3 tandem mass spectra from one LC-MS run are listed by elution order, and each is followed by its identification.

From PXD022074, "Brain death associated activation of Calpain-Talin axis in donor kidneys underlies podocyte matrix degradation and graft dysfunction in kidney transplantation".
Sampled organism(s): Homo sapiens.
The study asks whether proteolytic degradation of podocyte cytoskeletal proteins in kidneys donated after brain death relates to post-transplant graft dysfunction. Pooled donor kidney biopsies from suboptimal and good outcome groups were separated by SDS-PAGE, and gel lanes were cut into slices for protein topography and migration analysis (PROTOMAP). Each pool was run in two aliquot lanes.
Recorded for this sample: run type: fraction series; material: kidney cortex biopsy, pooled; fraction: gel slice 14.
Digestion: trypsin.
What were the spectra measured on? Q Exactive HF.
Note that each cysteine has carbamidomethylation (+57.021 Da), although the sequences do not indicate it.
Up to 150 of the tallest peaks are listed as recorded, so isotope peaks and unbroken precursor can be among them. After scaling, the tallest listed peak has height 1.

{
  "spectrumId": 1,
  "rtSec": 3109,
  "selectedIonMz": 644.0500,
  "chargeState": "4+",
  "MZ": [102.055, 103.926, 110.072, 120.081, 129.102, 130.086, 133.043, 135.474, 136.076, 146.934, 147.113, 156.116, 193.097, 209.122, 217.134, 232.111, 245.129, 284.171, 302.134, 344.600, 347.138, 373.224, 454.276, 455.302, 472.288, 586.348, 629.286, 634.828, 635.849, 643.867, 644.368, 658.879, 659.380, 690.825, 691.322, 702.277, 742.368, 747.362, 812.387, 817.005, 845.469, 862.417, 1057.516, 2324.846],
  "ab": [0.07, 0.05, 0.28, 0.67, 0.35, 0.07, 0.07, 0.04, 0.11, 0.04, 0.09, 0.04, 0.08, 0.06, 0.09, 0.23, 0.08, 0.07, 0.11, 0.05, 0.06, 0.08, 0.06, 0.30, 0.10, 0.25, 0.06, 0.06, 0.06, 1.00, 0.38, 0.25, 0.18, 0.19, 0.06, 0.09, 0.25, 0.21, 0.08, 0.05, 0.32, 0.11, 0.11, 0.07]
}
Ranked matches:
1. CVSPEEFTEIMNQREQFYHK picked at isotope +1 (prob. 90%)
Theoretical neutral mass: 2571.1522 Da
Intensity explained: 39%
Cleavages seen: 7 of 19
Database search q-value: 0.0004
Source protein: Hydroxymethylglutaryl-CoA synthase, mitochondrial (HMGCS2, P54868)
Residues: 454-473
Taxon: Homo sapiens
Order not shown by the fragments: C1-S3, P4-E6, T8-E9, M11-Y18
Labelled peaks:
120.08: Imm-F
129.10: y1-18
110.07: Imm-H
232.11: a2
747.36: y11^2+
690.83: y10^2+
862.42: y13^2+
136.08: Imm-Y
147.11: y1
702.28: b6
102.06: Imm-E
130.09: y1-17
284.17: y2
133.04: a1
347.14: b3
691.32: y10^2+ 13C

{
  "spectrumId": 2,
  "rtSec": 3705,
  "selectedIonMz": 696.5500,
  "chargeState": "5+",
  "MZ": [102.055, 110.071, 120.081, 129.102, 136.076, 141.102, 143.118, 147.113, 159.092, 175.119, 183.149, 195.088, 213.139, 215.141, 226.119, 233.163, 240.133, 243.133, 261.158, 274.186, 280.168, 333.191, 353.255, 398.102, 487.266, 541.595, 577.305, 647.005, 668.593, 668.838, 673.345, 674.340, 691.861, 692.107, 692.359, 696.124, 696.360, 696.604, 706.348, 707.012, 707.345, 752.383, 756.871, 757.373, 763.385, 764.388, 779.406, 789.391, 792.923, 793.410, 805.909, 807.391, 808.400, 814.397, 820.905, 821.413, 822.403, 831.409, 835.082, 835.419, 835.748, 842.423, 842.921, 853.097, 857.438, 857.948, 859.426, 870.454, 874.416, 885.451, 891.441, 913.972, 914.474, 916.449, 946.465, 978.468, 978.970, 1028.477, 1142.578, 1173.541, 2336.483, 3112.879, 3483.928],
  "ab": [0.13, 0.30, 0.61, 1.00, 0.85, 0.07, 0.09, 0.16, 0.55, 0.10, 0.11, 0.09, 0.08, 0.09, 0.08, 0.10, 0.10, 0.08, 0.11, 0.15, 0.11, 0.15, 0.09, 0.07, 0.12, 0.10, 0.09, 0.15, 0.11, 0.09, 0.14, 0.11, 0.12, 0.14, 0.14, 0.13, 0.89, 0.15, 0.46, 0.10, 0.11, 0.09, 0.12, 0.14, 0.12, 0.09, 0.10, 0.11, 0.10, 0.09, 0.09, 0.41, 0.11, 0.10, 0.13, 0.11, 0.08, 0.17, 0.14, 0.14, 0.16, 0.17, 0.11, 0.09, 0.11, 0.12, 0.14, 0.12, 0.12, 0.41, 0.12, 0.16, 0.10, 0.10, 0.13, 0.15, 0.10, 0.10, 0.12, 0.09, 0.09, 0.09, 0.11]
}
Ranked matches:
1. SRGIYETPAGTILYHAHLDIEAFTM(ox)DREVR picked at isotope +1 (prob. 90%)
Theoretical neutral mass: 3476.7147 Da
Intensity explained: 36%
Cleavages seen: 10 of 29
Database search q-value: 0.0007
Source protein: Argininosuccinate synthase (ASS1, P00966)
Residues: 278-307
Taxon: Homo sapiens
Order not shown by the fragments: S1-Y5, P8-A9, G10-L13, H15-A16, H17-D26, R27-E28
Labelled peaks:
136.08: Imm-Y
120.08: Imm-F
706.35: b6
807.39: b7
110.07: Imm-H
842.42: y14-64^2+
835.75: y21^3+ 13C2
978.47: y16^2+
274.19: y2
835.08: y21^3+
835.42: y21^3+ 13C
102.06: Imm-E
946.47: y16-64^2+
874.42: y14^2+
857.44: b16-17^2+
808.40: b7 13C
707.35: y17^3+ 13C
842.92: y14-64^2+ 13C
280.17: y4^2+
789.39: b7-18
707.01: y17^3+
175.12: y1
978.97: y16^2+ 13C
577.31: b5
226.12: PAG internal

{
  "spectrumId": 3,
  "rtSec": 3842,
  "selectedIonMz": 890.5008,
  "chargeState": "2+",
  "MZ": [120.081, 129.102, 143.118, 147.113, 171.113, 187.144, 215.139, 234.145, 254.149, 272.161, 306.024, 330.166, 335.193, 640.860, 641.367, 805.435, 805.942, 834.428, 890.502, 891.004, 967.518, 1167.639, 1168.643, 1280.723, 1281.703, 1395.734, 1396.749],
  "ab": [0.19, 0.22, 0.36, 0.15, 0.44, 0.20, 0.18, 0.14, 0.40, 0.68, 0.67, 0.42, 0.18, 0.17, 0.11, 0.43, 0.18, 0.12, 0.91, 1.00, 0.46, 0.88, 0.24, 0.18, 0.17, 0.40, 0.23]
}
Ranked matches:
1. GITIDISLWK(me3)FETSK (prob. 85%)
Theoretical neutral mass: 1778.9818 Da
Intensity explained: 90%
Cleavages seen: 9 of 14
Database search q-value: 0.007
Order not shown by the fragments: G1-I2, S7-L8, W9-E12
Labelled peaks:
891.00: parent^2+ 13C
890.50: parent^2+
1167.64: y9
272.16: b3
967.52: y7
171.11: b2
805.44: y13^2+
330.17: TID internal
1395.73: y11
254.15: b3-18
143.12: a2
1168.64: y9 13C
1396.75: y11 13C
129.10: y1-18
187.14: IT-28 internal
120.08: Imm-F
215.14: IT internal
1280.72: y10
805.94: y13^2+ 13C
335.19: y3
640.86: y10^2+
147.11: y1
234.15: y2
641.37: y10^2+ 13C